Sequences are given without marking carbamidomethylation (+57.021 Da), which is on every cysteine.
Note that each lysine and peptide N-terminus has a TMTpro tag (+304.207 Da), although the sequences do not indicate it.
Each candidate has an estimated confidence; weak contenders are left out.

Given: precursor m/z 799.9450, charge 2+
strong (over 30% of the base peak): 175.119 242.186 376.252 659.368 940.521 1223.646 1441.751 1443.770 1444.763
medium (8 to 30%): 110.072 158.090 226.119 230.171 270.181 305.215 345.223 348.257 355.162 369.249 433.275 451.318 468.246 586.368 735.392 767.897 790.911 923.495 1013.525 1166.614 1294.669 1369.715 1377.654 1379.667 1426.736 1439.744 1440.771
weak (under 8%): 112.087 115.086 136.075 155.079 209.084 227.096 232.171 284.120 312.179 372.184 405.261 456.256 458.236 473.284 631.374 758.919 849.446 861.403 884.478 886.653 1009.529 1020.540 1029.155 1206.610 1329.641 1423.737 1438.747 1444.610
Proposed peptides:
1. AGPEPQELQGIR (prob. 99%)
Modifications: only the fixed ones
Formula: C63[13C]7H116N18[15N]2O22
Monoisotopic mass: 1597.8749 Da
Error: +0.4 ppm
Matched intensity: 44%
Backbone bonds with an ion: 8 of 11
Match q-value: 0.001
Order taken from the database: P3-E4, P5-Q6, G10-I11
Fragment ions:
- Imm-R-NH3, 112.087
- y1-NH3, 158.090
- y1, 175.119
- tag ion, 305.215
- y3, 345.223
- a1, 348.257
- internal EPQ, 355.162
- b1, 376.252
- b2, 433.275
- y4-NH3, 456.256
- internal PQEL, 468.246
- y4, 473.284
- y5, 586.368
- a4, 631.374
- b4, 659.368
- b6, 884.478
- y8-NH3, 923.495
- y8, 940.521
- b7, 1013.525
- y10, 1166.614
- y11-NH3, 1206.610
- y11, 1223.646
- b10-NH3, 1294.669

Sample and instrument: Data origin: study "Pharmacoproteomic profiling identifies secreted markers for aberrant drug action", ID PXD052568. Species sampled: Homo sapiens. Sample conditions: strain: HepaRG. Protease used: trypsin.